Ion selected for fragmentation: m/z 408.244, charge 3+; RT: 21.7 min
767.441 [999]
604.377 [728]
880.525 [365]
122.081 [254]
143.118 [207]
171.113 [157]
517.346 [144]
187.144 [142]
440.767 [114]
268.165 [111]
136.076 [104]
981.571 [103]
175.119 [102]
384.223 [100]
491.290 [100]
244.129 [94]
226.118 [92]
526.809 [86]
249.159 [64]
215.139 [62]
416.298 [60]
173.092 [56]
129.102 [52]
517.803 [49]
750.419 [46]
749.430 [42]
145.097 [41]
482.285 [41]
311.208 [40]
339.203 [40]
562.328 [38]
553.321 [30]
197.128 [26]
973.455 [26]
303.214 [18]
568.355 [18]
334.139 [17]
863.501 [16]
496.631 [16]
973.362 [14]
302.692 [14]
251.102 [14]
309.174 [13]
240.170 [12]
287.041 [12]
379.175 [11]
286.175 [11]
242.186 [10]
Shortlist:
- VAATLYSTLKR (0.99)
Cleavages seen: 10 of 10; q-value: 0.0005; Organism: Spironucleus salmonicida; Precursor neutral mass: 1221.710 Da
Labelled peaks: 136.076 [immonium Y], 143.118 [a2], 145.097 [AT-CO internal], 171.113 [b2], 173.092 [AT internal], 175.119 [y1], 187.144 [TL-CO internal], 197.128 [TL-H2O internal], 215.139 [TL internal], 226.118 [AAT-H2O internal], 242.186 [LK internal], 244.129 [AAT internal], 251.102 [YS internal], 268.165 [ATL-H2O internal], 286.175 [ATL internal], 302.692 [y5++], 303.214 [y2], 384.223 [y6++], 416.298 [y3], 440.767 [y7++], 482.285 [y8-H2O++], 491.290 [y8++], 517.346 [y4], 517.803 [y9-H2O++], 526.809 [y9++], 553.321 [y10-H2O++], 562.328 [y10++], 604.377 [y5], 749.430 [y6-H2O], 750.419 [y6-NH3], 767.441 [y6], 863.501 [y7-NH3], 880.525 [y7], 981.571 [y8]

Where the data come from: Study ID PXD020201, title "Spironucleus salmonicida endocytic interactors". Species of origin: Spironucleus salmonicida. The proteins were cleaved with trypsin. Acquired on Orbitrap Fusion Lumos.